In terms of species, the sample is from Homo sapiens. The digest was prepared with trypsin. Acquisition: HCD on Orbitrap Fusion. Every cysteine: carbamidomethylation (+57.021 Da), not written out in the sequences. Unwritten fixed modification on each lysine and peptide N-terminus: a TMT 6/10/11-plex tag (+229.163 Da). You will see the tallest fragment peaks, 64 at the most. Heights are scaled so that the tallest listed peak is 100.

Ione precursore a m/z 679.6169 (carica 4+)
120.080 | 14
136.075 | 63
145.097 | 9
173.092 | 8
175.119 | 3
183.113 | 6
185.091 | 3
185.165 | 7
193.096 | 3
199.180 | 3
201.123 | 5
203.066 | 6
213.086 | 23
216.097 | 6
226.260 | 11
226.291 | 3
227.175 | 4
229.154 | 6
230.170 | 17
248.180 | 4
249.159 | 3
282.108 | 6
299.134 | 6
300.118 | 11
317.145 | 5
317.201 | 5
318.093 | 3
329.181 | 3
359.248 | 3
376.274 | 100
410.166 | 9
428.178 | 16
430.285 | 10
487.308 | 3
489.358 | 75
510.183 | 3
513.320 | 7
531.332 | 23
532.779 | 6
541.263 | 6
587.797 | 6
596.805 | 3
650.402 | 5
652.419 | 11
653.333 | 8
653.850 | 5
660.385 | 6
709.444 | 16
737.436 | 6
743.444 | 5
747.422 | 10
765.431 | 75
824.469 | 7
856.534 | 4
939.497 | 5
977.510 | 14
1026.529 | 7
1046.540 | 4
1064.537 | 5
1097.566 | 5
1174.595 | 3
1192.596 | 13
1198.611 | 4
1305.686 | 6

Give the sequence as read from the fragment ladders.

The precursor is at m/z 679.6169, its charge is 4+, and its neutral mass is 2714.438 Da.

y series, read from the C-terminus, starting from water plus a proton (19.018):
y1 376.274: +357.256 = K(+229.16)
y2 489.358: +113.084 = L/I
y3 652.419: +163.061 = Y
y4 709.444: +57.025 = G
y5 824.469: +115.025 = D
y6 939.497: +115.028 = D
y7 1026.529: +87.032 = S
y8 1097.566: +71.037 = A
y9 1198.611: +101.045 = T
Mass difference, last y ion to MH+: 1516.83 = a gap that this step does not resolve

b series from the N-terminal end, starting value H+ (1.007):
b1 317.201: +316.194 = S with the terminal +229.16
b2 430.285: +113.084 = L/I
b3 531.332: +101.047 = T
b5 765.431: +234.099 = maybe A + Y, or F + S, or H + P; order not shown
b7 977.510: +212.079 = maybe D + P; order not shown
b8 1064.537: +87.027 = S
b9 1192.596: +128.059 = Q
b10 1305.686: +113.090 = L/I

From b 1305.686, y 1198.611 and the neutral mass: 212.16 = maybe L/I + V; order not shown

Partial sequence: SLT[234.099 Da][212.079 Da]SQL[212.16 Da]TASDDGYLK. Any L could be I.

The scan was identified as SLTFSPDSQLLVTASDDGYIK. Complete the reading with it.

234.099: FS, 234.100 by calculation
212.079: PD, 212.080 by calculation
212.16: LV, 212.152 by calculation
Total: 2714.442 Da calculated, 2714.438 Da from the precursor.

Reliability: confident, 99%
Fragment annotation: [(376.27, "y1"), (765.43, "b5"), (489.36, "y2"), (136.08, "imm. Y"), (531.33, "b3"), (213.09, "int PD"), (230.17, "cleaved tag"), (428.18, "int PDSQ"), (709.44, "y4"), (977.51, "b7"), (120.08, "imm. F"), (1192.60, "b9"), (652.42, "y3"), (300.12, "int SPD"), (430.29, "b2"), (747.42, "b5-H2O"), (145.10, "int TA-CO"), (173.09, "int TA"), (513.32, "b3-H2O"), (1026.53, "y7"), (824.47, "y5"), (282.11, "int SPD-H2O"), (1305.69, "b10"), (216.10, "int SQ"), (660.39, "b4-H2O"), (203.07, "int DS"), (737.44, "a5"), (183.11, "int VT-H2O"), (541.26, "int PDSQL"), (201.12, "int VT"), (1097.57, "y8"), (317.20, "b1"), (939.50, "y6"), (1064.54, "b8"), (1198.61, "y9"), (227.18, "int LL"), (1046.54, "b8-H2O"), (185.09, "int SP"), (199.18, "int LL-CO"), (1174.60, "b9-H2O"), (359.25, "y1-NH3"), (318.09, "int SDD"), (329.18, "int SQL")]